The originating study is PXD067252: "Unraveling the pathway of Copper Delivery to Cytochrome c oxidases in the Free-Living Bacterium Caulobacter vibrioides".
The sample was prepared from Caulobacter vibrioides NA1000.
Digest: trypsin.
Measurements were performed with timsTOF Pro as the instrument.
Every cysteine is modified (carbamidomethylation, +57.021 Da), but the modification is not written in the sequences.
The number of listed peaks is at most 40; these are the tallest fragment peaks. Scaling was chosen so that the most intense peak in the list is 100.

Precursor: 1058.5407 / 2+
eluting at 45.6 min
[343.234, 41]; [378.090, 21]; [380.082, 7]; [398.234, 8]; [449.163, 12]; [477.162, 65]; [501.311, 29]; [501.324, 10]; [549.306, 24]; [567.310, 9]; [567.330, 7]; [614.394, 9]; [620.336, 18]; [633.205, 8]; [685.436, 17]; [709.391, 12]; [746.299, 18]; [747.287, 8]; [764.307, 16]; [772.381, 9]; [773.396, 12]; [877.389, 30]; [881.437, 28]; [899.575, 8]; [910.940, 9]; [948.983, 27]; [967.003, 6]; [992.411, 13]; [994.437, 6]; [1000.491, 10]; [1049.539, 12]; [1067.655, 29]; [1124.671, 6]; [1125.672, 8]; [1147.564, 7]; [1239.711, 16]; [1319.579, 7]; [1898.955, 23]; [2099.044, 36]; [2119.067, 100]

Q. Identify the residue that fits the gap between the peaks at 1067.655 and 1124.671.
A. Observed difference: 57.016. Matching residue: glycine (G). Residue mass: 57.021.

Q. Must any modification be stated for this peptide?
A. Yes, this peptide carries deamidation on N9.

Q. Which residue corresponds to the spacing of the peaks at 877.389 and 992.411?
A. The peaks are 115.022 apart, matching asparagine (N) with deamidation with residue mass 115.027.

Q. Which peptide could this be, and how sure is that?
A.
  CCGVSSILN[Deamidated]GPATLAIGGVLR [0.99]

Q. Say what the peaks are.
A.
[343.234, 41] [?]; [378.090, 21] [b3]; [380.082, 7] [?]; [398.234, 8] [?]; [449.163, 12] [a4]; [477.162, 65] [b4]; [501.311, 29] [y5]; [501.324, 10] [?]; [549.306, 24] [?]; [567.310, 9] [?]; [567.330, 7] [?]; [614.394, 9] [y6]; [620.336, 18] [?]; [633.205, 8] [b6-H2O]; [685.436, 17] [y7]; [709.391, 12] [?]; [746.299, 18] [b7-H2O]; [747.287, 8] [?]; [764.307, 16] [b7]; [772.381, 9] [?]; [773.396, 12] [?]; [877.389, 30] [b8]; [881.437, 28] [?]; [899.575, 8] [y9]; [910.940, 9] [?]; [948.983, 27] [?]; [967.003, 6] [?]; [992.411, 13] [b9]; [994.437, 6] [?]; [1000.491, 10] [?]; [1049.539, 12] [precursor-H2O^2+]; [1067.655, 29] [y11]; [1124.671, 6] [y12]; [1125.672, 8] [y12 M+1]; [1147.564, 7] [?]; [1239.711, 16] [y13]; [1319.579, 7] [?]; [1898.955, 23] [?]; [2099.044, 36] [?]; [2119.067, 100] [?]

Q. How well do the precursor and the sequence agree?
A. Expected m/z 1058.5481; deviation -7.0 ppm.

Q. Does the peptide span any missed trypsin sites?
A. The peptide contains none.

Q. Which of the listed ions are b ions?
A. b3, b4, b7, b8 and b9.